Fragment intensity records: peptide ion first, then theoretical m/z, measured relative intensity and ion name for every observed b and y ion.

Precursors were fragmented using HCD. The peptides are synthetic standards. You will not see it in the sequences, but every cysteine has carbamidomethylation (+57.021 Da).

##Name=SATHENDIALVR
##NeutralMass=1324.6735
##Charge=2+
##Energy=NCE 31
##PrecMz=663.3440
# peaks
159.076(1185) b2
175.119(3235) y1
260.124(406) b3
274.187(916) y2
387.271(748) y3
397.183(1697) b4
458.309(1666) y4
526.226(1819) b5
533.786(10000) y9(2+)
571.393(4141) y5
584.309(4163) y10(2+)
619.828(638) y11(2+)
640.269(377) b6
686.420(1548) y6
755.295(1171) b7
800.462(6484) y7
868.380(482) b8
929.505(9888) y8
939.417(798) b9
1052.501(399) b10
1066.564(2593) y9
1151.569(293) b11
1167.612(602) y10

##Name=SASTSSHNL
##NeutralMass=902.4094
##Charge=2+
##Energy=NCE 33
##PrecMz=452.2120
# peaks
132.102(1859) y1
159.076(10000) b2
246.108(1333) b3
246.145(905) y2
383.204(4170) y3
470.236(2295) y4
557.268(4741) y5
658.315(2108) y6
745.348(6206) y7

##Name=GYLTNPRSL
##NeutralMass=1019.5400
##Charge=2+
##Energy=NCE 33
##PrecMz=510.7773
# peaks
132.102(460) y1
219.134(272) y2
221.092(2917) b2
334.176(564) b3
375.235(152) y3
435.224(161) b4
472.288(5444) y4
586.331(4307) y5
687.378(10000) y6
800.462(4692) y7

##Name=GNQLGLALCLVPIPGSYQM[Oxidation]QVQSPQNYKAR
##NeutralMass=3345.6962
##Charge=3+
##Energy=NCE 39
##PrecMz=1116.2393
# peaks
172.072(3452) b2
175.119(6807) y1
246.156(3938) y2
300.130(6167) b3
374.251(3274) y3
413.214(2842) b4
470.236(1252) b5
537.314(1521) y4
583.320(1832) b6
651.357(2983) y5
654.357(1483) b7
779.416(1196) y6
876.469(10000) y7
963.501(7671) y8
999.479(2517) y17(2+)
1091.559(6929) y9
1190.628(3430) y10
1318.686(2123) y11

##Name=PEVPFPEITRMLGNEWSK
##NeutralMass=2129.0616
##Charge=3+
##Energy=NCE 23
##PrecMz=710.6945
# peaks
147.113(47) y1
227.103(2798) b2
234.145(40) y2
326.171(3809) b3
420.224(56) y3
570.292(125) b5
667.848(125) y11(2+)
780.896(492) y13(2+)
854.430(224) y14(2+)
855.930(101) b15(2+)
902.956(10000) y15(2+)
952.490(2062) y16(2+)
992.485(44) b17(2+)
1017.012(392) y17(2+)

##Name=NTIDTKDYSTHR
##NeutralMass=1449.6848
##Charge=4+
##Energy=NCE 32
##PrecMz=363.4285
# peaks
156.593(1044) y2(2+)
175.119(7188) y1
207.116(570) y3(2+)
216.098(467) b2
250.632(1315) y4(2+)
302.819(219) y7(3+)
312.178(5264) y2
332.164(2334) y5(2+)
336.502(3938) y8(3+)
374.844(1973) y9(3+)
389.678(2922) y6(2+)
413.226(6104) y3
426.198(569) b11(3+)
453.725(3237) y7(2+)
500.258(10000) y4
504.249(2185) y8(2+)
561.762(2673) y9(2+)
663.321(5811) y5
778.348(8120) y6
906.443(906) y7

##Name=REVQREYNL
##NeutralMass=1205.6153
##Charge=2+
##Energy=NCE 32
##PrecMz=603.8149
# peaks
132.102(1326) y1
246.145(3311) y2
257.143(609) b4(2+)
286.151(4255) b2
335.193(5288) b5(2+)
385.219(4231) b3
399.714(7891) b6(2+)
409.208(783) y3
481.246(4873) b7(2+)
513.278(6919) b4
538.268(10000) b8(2+)
669.379(649) b5
694.352(1516) y5
822.410(2041) y6
921.479(6772) y7
961.485(579) b7
1050.521(6655) y8